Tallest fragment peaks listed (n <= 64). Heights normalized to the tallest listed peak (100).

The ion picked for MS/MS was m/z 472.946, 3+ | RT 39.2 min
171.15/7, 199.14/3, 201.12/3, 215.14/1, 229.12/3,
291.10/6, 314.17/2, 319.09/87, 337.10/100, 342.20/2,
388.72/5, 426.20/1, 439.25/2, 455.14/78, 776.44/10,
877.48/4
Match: VVDLLTPYVRGGK
Certainty: highly likely
Molecular formula: C65H109N17O18
Explained intensity: 10%
Bonds covered: 4 of 12
Protein match: ATP synthase subunit beta (atpD, A0R200)
Taxon: Mycolicibacterium smegmatis
Precursor neutral mass: 1415.816 Da
Ions assigned:
171.15/7 = a2, 199.14/3 = b2, 201.12/3 = ?, 215.14/1 = ?, 229.12/3 = ?,
291.10/6 = ?, 314.17/2 = b3, 319.09/87 = ?, 337.10/100 = ?, 342.20/2 = ?,
388.72/5 = y7++, 426.20/1 = ?, 439.25/2 = y8++, 455.14/78 = ?, 776.44/10 = y7,
877.48/4 = y8

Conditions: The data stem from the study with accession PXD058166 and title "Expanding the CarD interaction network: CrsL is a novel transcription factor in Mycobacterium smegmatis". The sample was obtained from Mycolicibacterium smegmatis. Sample conditions: material: cells; genotype: CarD-FLAG; treatment: anhydrotetracycline induction; dose: 1 ng/mL anhydrotetracycline; time: stationary phase (24 h); medium: Middlebrook 7H9 with 0.2% glycerol and 0.05% Tween 80; extract: anti-FLAG immunoprecipitation eluate. Proteins were digested with trypsin. Run on Orbitrap Fusion Lumos, fragmented with HCD.